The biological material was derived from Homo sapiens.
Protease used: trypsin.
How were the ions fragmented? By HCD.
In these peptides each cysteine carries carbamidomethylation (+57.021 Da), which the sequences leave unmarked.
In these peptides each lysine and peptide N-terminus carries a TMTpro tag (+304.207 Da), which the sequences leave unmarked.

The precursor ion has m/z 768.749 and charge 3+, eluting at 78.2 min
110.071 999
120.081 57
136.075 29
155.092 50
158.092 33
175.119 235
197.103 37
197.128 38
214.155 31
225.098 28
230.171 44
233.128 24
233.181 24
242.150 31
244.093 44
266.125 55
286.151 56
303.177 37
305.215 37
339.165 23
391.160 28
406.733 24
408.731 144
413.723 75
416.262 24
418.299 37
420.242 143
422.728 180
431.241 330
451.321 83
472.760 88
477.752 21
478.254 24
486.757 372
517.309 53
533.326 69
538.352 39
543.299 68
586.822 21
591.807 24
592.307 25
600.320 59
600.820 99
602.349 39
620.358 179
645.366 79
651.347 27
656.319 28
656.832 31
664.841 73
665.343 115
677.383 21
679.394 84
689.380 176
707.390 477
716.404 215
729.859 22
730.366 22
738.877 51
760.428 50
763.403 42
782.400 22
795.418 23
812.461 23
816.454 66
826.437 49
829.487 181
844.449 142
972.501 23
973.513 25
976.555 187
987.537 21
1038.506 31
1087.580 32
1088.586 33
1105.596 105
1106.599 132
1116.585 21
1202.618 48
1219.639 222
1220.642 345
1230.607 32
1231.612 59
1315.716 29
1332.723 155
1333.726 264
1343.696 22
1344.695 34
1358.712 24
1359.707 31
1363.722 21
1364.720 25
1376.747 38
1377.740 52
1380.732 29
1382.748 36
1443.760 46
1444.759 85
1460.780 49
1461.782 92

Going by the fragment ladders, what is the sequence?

A neutral mass of 2303.225 Da follows from the precursor at m/z 768.749 with charge 3+.

y series, C-terminal residue first, counted from water plus a proton (19.018):
y1 175.119: +156.101 = R
y2 303.177: +128.058 = Q
y3 416.262: +113.085 = L/I
y4 517.309: +101.047 = T
y5 645.366: +128.057 = Q
y6 716.404: +71.038 = A
y7 829.487: +113.083 = L/I
y8 976.555: +147.068 = F
y9 1105.596: +129.041 = E
y10 1219.639: +114.043 = N
y11 1332.723: +113.084 = L/I
y12 1460.780: +128.057 = Q
From the last y ion to the whole peptide (MH+): 843.45 = an unread stretch

b ladder, starting at 1.007 for a proton, read from the N-terminus:
b1 420.242: +419.235 = D with the terminal +304.21
b2 533.326: +113.084 = L/I
b3 620.358: +87.032 = S
b4 707.390: +87.032 = S
b5 844.449: +137.059 = H
b6 972.501: +128.052 = Q

The match is DLSSHQLNEFLAQTLQR (calculated mass 2303.219 Da). Note that the steps do not separate L from I.

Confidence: 99%
Peaks accounted for: 110.07 = H immonium | 120.08 = F immonium | 158.09 = y_1-NH3 | 175.12 = y_1 | 197.10 = internal SH-CO | 214.16 = internal QL-CO | 225.10 = internal SH | 242.15 = internal QL | 244.09 = internal NE | 266.13 = internal HQ | 286.15 = y_2-NH3 | 303.18 = y_2 | 305.22 = tag ion | 391.16 = internal NEF | 406.73 = y_7-NH3++ | 413.72 = b_5-H2O++ | 416.26 = y_3 | 420.24 = b_1 | 422.73 = b_5++ | 477.75 = b_6-H2O++ | 478.25 = b_6-H2O++ isotope | 486.76 = b_6++ | 517.31 = y_4 | 533.33 = b_2 | 543.30 = b_7++ | 591.81 = b_8-NH3++ | 592.31 = b_8-NH3++ isotope | 600.32 = b_8++ | 602.35 = b_3-H2O | 620.36 = b_3 | 645.37 = y_5 | 664.84 = b_9++ | 665.34 = b_9++ isotope | 679.39 = a_4 | 689.38 = b_4-H2O | 707.39 = b_4 | 716.40 = y_6 | 729.86 = b_10-NH3++ | 730.37 = b_10-NH3++ isotope | 812.46 = y_7-NH3 | 816.45 = a_5 | 826.44 = b_5-H2O | 829.49 = y_7 | 844.45 = b_5 | 972.50 = b_6 | 973.51 = b_6 isotope | 976.56 = y_8 | 1087.58 = y_9-H2O | 1088.59 = y_9-H2O isotope | 1105.60 = y_9 | 1106.60 = y_9 isotope | 1202.62 = y_10-NH3 | 1219.64 = y_10 | 1332.72 = y_11 | 1443.76 = y_12-NH3 | 1460.78 = y_12